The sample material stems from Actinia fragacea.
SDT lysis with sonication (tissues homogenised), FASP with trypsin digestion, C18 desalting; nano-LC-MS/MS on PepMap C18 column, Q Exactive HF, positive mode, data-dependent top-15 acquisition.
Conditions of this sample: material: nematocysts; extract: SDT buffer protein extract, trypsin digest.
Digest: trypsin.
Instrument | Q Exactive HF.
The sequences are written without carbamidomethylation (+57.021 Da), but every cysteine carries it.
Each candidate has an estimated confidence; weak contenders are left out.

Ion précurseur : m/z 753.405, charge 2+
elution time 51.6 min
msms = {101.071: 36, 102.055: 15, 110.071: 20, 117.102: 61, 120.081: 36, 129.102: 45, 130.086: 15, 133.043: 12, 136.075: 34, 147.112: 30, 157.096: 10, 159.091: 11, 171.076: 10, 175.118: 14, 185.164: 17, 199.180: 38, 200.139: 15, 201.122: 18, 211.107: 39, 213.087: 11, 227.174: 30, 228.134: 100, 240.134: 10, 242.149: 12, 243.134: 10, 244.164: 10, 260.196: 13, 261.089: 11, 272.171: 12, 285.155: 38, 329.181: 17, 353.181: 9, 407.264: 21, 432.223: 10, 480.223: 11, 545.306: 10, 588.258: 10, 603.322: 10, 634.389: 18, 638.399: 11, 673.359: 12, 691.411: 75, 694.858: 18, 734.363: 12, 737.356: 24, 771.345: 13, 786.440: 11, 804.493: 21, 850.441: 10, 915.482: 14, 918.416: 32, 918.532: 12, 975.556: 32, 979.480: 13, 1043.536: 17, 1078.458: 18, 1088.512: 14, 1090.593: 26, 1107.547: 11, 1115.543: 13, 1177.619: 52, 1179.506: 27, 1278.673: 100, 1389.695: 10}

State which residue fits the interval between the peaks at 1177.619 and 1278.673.
Observed 101.054, residue mass 101.048, matched to threonine (T).

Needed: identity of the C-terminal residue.
K, lysine.

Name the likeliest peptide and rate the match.
  VQTSDGNIGGGLFIK | almost certain

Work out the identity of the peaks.
147.112 (y1 +K), 260.196 (y2 +I), 407.264 (y3 +F), 634.389 (y6 +GGL), 691.411 (y7 +G), 804.493 (y8 +I), 918.532 (y9 +N), 975.556 (y10 +G), 1090.593 (y11 +D), 1177.619 (y12 +S), 1278.673 (y13 +T), 228.134 (b2 +VQ), 329.181 (b3 +T), 588.258 (b6 +SDG), 129.102 (y1-H2O), 130.086 (y1-NH3), 1389.695 (y14-NH3), 694.858 (y14-H2O++), 211.107 (b2-NH3), 200.139 (a2), 285.155 (internal-GNI), 101.071 (immonium Q), 120.081 (immonium F)

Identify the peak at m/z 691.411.
At m/z 691.411 the ion is y7, which denotes the last 7 residues (GGGLFIK), charge 1+.